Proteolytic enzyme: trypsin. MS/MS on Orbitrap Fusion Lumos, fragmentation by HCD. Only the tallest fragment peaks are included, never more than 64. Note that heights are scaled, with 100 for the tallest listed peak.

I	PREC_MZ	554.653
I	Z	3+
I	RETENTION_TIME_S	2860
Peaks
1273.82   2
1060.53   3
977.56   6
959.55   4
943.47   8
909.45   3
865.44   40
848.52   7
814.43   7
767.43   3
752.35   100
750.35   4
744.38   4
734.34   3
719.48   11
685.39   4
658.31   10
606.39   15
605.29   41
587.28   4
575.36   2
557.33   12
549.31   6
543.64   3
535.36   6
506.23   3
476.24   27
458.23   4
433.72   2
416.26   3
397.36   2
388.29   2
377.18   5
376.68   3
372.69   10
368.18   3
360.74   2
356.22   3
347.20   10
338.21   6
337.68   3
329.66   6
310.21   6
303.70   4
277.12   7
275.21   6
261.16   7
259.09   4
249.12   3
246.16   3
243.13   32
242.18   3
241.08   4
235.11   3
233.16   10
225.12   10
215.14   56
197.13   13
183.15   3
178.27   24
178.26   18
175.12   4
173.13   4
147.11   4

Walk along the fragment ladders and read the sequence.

The precursor is at m/z 554.653, its charge is 3+, and its neutral mass is 1660.937 Da.

y-ion ladder, read starting at the C-terminus, from H2O plus a proton (19.018):
y1 147.11: +128.09 = K
y2 275.21: +128.10 = K
y3 388.29: +113.08 = L/I
y4 535.36: +147.07 = F
y5 606.39: +71.03 = A
y6 719.48: +113.09 = L/I
y7 848.52: +129.04 = E
y8 977.56: +129.04 = E
The gap from the last y ion to the whole peptide (MH+) is 684.38, which corresponds to an unresolved gap

Reading the b ions from the N-terminus, with a proton (1.007) as the start:
b(n) 557.33: +556.32 = an unresolved gap
b(n) 685.39: +128.06 = Q
b(n) 814.43: +129.04 = E
b(n) 943.47: +129.04 = E

Together the steps give [gap 556.32]QEELAFLKK, with each open stretch written as its mass. Read L as L or I.

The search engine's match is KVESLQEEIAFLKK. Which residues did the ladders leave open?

556.32 Da is KVESL, whose residues add up to 556.322.
Its calculated mass is 1660.940 Da, and the precursor gives 1660.937.

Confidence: near certain
Peak assignments:
147.11 y1
275.21 y2
303.70 y5++
388.29 y3
535.36 y4
557.33 b5
606.39 y5
685.39 b6
719.48 y6
767.43 y13++
814.43 b7
848.52 y7
943.47 b8
959.55 y8-H2O
977.56 y8
Further peaks fit a co-eluting peptide: ELIFEETAR [z=2] - y1 175.12, b2 243.13, y2 246.16, y3 347.20, b3 356.22, y4 476.24, y5 605.29, y6 752.35, y7 865.44